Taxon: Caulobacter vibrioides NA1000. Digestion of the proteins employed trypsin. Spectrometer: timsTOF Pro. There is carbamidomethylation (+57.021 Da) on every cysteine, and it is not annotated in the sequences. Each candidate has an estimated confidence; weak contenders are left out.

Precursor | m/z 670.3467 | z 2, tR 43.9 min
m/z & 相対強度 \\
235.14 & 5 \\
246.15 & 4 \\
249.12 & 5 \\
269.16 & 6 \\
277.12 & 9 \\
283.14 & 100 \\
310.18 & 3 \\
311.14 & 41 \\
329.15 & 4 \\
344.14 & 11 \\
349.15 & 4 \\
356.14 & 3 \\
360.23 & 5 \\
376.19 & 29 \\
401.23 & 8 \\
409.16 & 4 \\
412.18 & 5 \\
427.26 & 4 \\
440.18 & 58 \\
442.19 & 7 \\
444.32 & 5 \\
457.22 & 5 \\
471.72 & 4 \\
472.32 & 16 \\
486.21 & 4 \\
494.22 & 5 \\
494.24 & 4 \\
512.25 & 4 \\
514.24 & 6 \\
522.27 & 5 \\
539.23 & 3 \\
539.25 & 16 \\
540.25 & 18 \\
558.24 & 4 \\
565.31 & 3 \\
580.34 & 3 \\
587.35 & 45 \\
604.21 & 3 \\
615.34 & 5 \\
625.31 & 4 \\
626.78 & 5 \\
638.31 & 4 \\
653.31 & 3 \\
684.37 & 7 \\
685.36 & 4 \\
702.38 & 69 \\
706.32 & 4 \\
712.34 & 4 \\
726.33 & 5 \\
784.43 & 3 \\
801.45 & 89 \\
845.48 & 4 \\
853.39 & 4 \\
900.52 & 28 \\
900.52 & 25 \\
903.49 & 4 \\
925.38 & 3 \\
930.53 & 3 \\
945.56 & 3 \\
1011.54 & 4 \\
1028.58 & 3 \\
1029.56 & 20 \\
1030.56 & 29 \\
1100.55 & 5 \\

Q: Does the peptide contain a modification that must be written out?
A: No, none.

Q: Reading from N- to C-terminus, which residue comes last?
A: That is arginine (R).

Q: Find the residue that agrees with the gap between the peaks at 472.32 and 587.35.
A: A gap of 115.03 fits aspartate (D), residue mass 115.03.

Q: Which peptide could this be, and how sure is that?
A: YFEVVDDLLAR [99%]

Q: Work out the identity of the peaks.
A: y2 (246.15), internal-FE-CO (249.12), internal-FE (277.12), a2 (283.14), b2 (311.14), internal-FEV (376.19), y7++ (401.23), a3 (412.18), b3 (440.18), y4 (472.32), b4 (539.25), y5 (587.35), b5 (638.31), y6-H2O (684.37), y6-NH3 (685.36), y6 (702.38), y7-NH3 (784.43), y7 (801.45), y8 (900.52), y9-H2O (1011.54), y9 (1029.56)

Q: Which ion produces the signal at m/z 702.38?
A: m/z 702.38 = y6; the last 6 residues (DDLLAR), charge 1+.

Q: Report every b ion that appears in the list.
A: b2, b3, b4 and b5.

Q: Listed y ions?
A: y2, y4, y5, y6, y7, y8 and y9.

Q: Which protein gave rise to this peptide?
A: Lysophospholipase L2 (CCNA_02336, A0A0H3CAE8), residues 60 to 70.